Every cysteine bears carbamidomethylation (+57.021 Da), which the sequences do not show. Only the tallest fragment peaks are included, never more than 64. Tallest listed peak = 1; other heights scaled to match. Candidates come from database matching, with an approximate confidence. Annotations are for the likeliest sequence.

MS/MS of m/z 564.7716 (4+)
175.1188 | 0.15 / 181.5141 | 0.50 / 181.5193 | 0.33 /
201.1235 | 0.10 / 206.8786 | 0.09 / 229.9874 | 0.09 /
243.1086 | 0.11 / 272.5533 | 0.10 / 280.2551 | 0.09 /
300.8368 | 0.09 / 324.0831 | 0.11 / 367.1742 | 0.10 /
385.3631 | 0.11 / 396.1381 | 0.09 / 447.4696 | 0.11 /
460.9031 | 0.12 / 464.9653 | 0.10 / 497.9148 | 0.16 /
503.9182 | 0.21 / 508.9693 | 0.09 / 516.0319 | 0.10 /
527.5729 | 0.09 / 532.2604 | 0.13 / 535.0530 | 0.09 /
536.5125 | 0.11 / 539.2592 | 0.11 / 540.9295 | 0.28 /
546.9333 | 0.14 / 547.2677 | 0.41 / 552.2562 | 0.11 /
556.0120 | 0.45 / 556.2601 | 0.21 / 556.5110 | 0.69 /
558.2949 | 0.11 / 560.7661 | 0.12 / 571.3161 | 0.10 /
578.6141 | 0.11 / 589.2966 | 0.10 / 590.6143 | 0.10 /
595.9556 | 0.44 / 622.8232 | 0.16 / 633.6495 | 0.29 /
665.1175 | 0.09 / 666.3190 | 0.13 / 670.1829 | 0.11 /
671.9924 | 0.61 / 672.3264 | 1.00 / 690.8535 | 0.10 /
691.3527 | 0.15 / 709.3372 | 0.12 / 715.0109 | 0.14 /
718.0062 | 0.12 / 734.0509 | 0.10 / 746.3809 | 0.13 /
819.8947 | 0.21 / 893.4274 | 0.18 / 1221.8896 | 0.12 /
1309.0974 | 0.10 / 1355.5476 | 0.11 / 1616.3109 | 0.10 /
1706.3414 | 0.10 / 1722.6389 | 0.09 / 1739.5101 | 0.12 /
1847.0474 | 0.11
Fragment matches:
ion	m/z
y1	175.1188
y5	589.2966
y9^2	558.2949
y11^2	690.8535
y11^3	460.9031
y12^3	503.9182
y13^2	819.8947
y13^3	546.9333
y14^2	893.4274
y14^3	595.9556
y15^3	633.6495
y16^3	671.9924
b2	243.1086
y16^3 M+1	672.3264
y11^2 M+1	691.3527
Proposed peptides:
- NQDLFEEHQQRLEGEVER 99%
PTMs: none; Monoisotopic mass: 2255.0567 Da; Error: +0.3 ppm; Bonds covered: 9 of 17; Protein's organism: Chlamydomonas reinhardtii

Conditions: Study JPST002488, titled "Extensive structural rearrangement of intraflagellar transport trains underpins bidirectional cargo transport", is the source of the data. Biological source: Chlamydomonas reinhardtii. The study determines the structure of retrograde intraflagellar transport trains in Chlamydomonas cilia using cryo-electron tomography and in situ cross-linking mass spectrometry. Cilia from a temperature-sensitive dynein-2 mutant, shifted to the restrictive temperature to enrich retrograde trains, were cross-linked with DSSO during deciliation. Size-exclusion fractions of the digest were analysed by LC-MS in two independent preparations. Deciliated cilia cross-linked in situ with 1 mM DSSO, acetone precipitated, reduced, alkylated, digested with trypsin/LysC, C18 desalted, fractionated by Superdex 30 size exclusion chromatography; Orbitrap Eclipse LC-MS with FAIMS at several compensation voltages. The sample: strain: CC-4422 (dhc1b-3, mt+); genotype: dhc1b-3 temperature-sensitive dynein-2 heavy chain mutant; material: cilia; treatment: 34 °C for 10 hours, in situ DSSO cross-linking; medium: Tris-acetate-phosphate (TAP); extract: DSSO cross-linked peptides, size exclusion chromatography fraction; fraction: SEC C4. The proteins underwent trypsin digestion. Instrument = Orbitrap Eclipse.